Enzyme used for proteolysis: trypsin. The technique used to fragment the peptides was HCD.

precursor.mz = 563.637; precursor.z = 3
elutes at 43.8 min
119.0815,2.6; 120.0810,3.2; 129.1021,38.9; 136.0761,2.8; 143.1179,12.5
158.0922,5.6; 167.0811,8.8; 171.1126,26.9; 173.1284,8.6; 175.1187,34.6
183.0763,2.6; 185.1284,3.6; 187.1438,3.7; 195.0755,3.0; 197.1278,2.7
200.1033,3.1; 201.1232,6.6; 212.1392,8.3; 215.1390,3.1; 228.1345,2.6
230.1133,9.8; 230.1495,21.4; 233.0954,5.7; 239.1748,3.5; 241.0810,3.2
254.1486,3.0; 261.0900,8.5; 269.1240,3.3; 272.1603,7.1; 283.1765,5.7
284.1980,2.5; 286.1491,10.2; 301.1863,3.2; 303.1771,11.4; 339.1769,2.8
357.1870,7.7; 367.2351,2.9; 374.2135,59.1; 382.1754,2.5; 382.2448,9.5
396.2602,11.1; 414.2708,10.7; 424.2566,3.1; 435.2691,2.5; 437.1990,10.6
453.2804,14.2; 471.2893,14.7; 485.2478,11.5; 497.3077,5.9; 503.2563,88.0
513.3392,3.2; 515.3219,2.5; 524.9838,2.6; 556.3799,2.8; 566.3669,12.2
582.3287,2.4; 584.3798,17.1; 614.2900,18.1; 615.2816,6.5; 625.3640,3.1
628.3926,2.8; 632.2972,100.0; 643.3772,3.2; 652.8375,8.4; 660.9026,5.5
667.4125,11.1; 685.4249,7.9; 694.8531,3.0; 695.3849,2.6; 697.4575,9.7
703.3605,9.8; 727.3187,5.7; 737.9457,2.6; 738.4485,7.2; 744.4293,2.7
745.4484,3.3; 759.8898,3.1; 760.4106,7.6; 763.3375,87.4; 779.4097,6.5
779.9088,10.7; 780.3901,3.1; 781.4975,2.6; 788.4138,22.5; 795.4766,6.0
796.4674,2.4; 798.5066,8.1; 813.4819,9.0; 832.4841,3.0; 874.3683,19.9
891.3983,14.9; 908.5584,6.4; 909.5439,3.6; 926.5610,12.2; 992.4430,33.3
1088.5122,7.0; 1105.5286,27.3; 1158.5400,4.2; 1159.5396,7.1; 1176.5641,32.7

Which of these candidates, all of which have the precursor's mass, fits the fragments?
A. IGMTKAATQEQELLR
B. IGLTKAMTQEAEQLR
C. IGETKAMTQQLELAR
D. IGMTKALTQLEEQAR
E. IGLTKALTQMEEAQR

(E)
Matched b and y ions: 4 for A, 11 for B, 6 for C, 7 for D and 22 for E.

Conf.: confident
Ion assignments: y1 175.1187, y2 303.1771, y3 374.2135, y4 503.2563, y5 632.2972, y6 763.3375, y6 2+ 382.1754, y7 891.3983, y8 992.4430, y9 1105.5286, y10 1176.5641, y11 2+ 652.8375, y12 2+ 703.3605, y13 2+ 759.8898, y14 2+ 788.4138, b2 171.1126, b3 284.1980, b5 513.3392, b6 584.3798, b7 697.4575, b8 798.5066, b9 926.5610, y1-NH3 158.0922, y2-NH3 286.1491, y3-NH3 357.1870, y4-H2O 485.2478, y5-H2O 614.2900, y7-NH3 874.3683, y7-H2O 2+ 437.1990, y9-NH3 1088.5122, y10-NH3 1159.5396, y12-NH3 2+ 694.8531, y14-H2O 2+ 779.4097, b4-H2O 367.2351, b6-H2O 566.3669, b9-H2O 908.5584, b9-NH3 909.5439, a2 143.1179, a6 556.3799, internal AL 185.1284, internal LT-CO 187.1438, internal LT-H2O 197.1278, internal AQ 200.1033, internal TK-H2O 212.1392, internal LT 215.1390, internal TQ 230.1133, internal TK 230.1495, internal ME-CO 233.0954, internal GLT-H2O 254.1486, internal ME 261.0900, internal GLT 272.1603, internal TKA-H2O 283.1765, internal TKA 301.1863, internal LTKA 414.2708, y14-H2O 2+ isotope 779.9088